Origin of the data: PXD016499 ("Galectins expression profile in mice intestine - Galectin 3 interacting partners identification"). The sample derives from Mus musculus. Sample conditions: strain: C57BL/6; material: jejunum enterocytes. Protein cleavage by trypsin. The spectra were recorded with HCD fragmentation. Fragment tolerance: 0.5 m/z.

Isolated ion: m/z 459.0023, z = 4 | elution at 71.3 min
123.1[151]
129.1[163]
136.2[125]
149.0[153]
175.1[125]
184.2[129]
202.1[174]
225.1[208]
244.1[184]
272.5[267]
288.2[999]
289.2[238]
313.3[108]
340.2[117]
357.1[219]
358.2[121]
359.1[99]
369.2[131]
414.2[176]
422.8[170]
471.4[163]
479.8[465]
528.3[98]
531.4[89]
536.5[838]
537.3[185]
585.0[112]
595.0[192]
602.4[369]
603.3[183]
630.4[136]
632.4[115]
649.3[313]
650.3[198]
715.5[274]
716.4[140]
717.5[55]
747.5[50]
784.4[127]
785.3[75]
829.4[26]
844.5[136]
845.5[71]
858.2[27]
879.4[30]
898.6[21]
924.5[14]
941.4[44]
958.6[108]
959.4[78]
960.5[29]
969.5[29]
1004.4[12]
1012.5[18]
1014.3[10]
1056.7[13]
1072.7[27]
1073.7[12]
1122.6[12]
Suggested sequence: NKYQDILNEIAKDIR, probability 99%
Backbone bonds with an ion: 10 of 14; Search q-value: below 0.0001; Source protein: Ras GTPase-activating-like protein IQGAP2 (Iqgap2, Q3UQ44); Protein positions: 1391-1405; Taxon: Mus musculus; Order taken from the database: N1-D5
What each peak is:
imm Y	136.2
y1	175.1
y3(2+)	202.1
b2-18	225.1
y2	288.2
y7(2+)	422.8
y8(2+)	479.8
y4	531.4
y9(2+)	536.5
y5	602.4
y5 13C	603.3
b5-17	632.4
b5	649.3
y6	715.5
y6 13C	716.4
y7	844.5
y7 13C	845.5
y8-17	941.4
y8	958.6
y8 13C	959.4